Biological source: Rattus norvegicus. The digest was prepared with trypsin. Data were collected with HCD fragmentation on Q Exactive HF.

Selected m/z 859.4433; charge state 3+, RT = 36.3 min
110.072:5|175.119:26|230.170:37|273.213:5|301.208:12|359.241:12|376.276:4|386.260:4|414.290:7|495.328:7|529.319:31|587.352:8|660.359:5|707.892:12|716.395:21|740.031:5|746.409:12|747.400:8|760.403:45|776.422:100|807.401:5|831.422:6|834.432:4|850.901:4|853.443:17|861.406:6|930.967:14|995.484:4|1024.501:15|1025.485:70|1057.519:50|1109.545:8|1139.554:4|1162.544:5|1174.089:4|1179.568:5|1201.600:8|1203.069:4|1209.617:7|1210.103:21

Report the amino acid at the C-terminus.
R, arginine.

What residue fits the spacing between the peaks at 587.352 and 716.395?
The spacing comes out at 129.043. That corresponds to glutamate (E), residue mass 129.043.

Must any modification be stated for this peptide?
Yes. Modification list: a TMT 6/10/11-plex tag on the N-terminus and a TMT 6/10/11-plex tag on K9.

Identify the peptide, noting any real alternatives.
1. [+229.1629]-ALDMSYDHK[+229.1629]PEDEVELAR - 0.99

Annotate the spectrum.
175.119: y1+; 359.241: y3+; 587.352: y5+; 716.395: y6+; 831.422: y7+; 1057.519: y9+; 707.892: y10++; 776.422: y11++; 1024.501: y15++; 301.208: b1+; 414.290: b2+; 529.319: b3+; 660.359: b4+; 1025.485: b7+; 1162.544: b8+; 760.403: b9++; 930.967: b12++; 995.484: b13++; 1109.545: b15++; 1201.600: b17++; 273.213: a1+; 853.443: precursor-H2O+++; 495.328: internal-HK[+229.1629]; 110.072: immonium H; 230.170: intact tag

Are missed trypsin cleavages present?
None.

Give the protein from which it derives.
Protein phosphatase 1G (Ppm1g, F1LNI5), residues 356 to 373.

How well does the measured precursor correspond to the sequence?
The error is +3.4 ppm, given a calculated m/z of 859.4404.